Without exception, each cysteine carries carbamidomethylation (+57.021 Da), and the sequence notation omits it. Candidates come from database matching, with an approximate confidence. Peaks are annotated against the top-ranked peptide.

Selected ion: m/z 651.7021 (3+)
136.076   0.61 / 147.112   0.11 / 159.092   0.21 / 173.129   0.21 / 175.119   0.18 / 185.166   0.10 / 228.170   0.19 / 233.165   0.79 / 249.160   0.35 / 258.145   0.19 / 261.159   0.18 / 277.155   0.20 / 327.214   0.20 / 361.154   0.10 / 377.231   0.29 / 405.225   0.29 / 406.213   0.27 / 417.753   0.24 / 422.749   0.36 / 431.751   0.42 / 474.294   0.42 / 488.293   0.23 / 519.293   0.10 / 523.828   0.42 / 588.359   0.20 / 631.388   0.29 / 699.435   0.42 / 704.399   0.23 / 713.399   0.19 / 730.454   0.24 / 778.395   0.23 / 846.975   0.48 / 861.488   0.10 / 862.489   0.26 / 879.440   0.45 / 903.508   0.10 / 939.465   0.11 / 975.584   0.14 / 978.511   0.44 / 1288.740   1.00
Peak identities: immonium Y (136.076), y1 (147.112), YI-28 internal (249.160), y2-17 (258.145), YI internal (277.155), b3 (327.214), VTC internal (361.154), y3 (406.213), b7-18^2 (422.749), b7^2 (431.751), b8^2 (488.293), y4 (519.293), b10^2 (588.359), b6 (699.435), y6 (778.395), b7 (862.489), y7 (879.440), b8 (975.584), y8 (978.511)
Candidates, best first:
1) LGRPFKYIVTCVIMQK - 0.90
Elemental formula: C90H149N23O21S2 | Bond coverage: 9 of 15 | Neutral mass: 1952.084 Da

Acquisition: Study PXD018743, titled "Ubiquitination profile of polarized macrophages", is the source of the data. The sample under study is from Mus musculus. Sample details: material: macrophages; treatment: interleukin-4; extract: K-ε-GG ubiquitin remnant peptide enrichment. The enzyme used for digestion was trypsin. The spectra come from Q Exactive, and fragmentation was by HCD.